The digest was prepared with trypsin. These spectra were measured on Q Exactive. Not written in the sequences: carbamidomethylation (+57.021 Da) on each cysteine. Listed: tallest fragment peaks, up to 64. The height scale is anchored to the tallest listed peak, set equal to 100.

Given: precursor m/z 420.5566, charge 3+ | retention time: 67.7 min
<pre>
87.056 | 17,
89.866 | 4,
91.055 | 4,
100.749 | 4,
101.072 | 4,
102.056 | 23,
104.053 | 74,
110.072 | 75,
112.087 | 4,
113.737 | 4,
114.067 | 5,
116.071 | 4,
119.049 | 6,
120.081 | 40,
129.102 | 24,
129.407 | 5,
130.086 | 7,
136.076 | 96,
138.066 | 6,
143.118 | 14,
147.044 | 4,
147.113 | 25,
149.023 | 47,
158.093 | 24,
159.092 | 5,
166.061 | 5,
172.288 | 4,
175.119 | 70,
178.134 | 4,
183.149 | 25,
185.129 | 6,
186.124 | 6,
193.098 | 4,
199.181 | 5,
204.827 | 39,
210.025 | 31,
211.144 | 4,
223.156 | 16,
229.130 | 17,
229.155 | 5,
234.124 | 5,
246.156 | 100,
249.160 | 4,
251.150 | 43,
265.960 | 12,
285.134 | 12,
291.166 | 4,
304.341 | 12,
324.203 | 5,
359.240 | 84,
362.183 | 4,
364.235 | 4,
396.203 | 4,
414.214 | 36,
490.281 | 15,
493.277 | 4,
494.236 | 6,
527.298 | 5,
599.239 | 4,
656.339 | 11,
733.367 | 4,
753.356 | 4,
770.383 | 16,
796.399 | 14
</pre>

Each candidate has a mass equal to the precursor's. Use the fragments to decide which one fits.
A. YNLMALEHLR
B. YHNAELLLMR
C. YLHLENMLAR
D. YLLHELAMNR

Answer: C (YLHLENMLAR).

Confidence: secure
What each peak is: immonium N at 87.056, immonium E at 102.056, immonium M at 104.053, immonium H at 110.072, immonium R-NH3 at 112.087, immonium Y at 136.076, y(1)-NH3 at 158.093, y(1) at 175.119, int(LA) at 185.129, int(LH-CO) at 223.156, y(2)-NH3 at 229.130, y(2) at 246.156, a(2) at 249.160, int(LH) at 251.150, y(3) at 359.240, int(LHL) at 364.235, b(3)-H2O at 396.203, b(3) at 414.214, y(4) at 490.281, int(LHLE) at 493.277, int(HLEN) at 494.236, b(4) at 527.298, b(5) at 656.339, y(6) at 733.367, b(6)-NH3 at 753.356, b(6) at 770.383